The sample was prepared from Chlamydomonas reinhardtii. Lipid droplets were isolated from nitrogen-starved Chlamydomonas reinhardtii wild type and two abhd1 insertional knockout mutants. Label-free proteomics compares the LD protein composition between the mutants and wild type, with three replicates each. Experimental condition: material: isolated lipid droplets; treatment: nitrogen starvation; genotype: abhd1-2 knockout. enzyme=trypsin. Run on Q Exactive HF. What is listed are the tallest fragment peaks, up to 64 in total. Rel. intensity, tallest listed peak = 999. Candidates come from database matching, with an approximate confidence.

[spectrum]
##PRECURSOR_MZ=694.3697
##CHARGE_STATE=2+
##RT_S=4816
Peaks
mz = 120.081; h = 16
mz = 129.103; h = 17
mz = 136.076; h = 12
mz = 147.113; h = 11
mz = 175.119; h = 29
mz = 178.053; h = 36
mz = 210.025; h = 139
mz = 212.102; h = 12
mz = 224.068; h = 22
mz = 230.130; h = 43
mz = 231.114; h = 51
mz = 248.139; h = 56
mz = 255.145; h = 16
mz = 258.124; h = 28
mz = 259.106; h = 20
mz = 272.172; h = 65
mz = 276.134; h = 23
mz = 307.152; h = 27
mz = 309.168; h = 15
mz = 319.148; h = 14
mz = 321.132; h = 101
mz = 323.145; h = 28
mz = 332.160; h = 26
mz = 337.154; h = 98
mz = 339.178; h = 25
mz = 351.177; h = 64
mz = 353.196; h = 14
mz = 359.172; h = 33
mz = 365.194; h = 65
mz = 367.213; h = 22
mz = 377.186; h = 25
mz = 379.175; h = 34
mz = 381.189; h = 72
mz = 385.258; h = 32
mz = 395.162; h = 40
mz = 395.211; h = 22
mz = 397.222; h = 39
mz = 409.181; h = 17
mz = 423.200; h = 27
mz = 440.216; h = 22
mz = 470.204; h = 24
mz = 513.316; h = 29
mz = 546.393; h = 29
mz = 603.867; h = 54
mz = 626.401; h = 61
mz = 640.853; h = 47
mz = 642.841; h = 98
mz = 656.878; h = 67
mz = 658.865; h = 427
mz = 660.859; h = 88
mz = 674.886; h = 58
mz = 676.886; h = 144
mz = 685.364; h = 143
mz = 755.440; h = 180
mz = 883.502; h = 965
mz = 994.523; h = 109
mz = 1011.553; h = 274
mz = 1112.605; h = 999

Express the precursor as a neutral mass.
1386.725 Da; that is (m/z − 1.00728) times 2.

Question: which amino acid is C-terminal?
Arginine, i.e. R.

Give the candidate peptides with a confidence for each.
QFTQGAELQLPR
Certainty: almost certain
Next best: none found

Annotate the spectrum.
120.081: Imm-F; 175.119: y1; 248.139: a2; 255.145: y2-NH3; 258.124: b2-H2O; 259.106: b2-NH3; 272.172: y2; 276.134: b2; 359.172: b3-H2O; 377.186: b3; 385.258: y3; 513.316: y4; 626.401: y5; 685.364: p-H2O^2+; 755.440: y6; 883.502: y8; 994.523: y9-NH3; 1011.553: y9; 1112.605: y10

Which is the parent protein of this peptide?
DUF202 domain-containing protein (CHLRE_12g510250v5, A8IKM0), residues 25 to 36.

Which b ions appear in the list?
b2 and b3.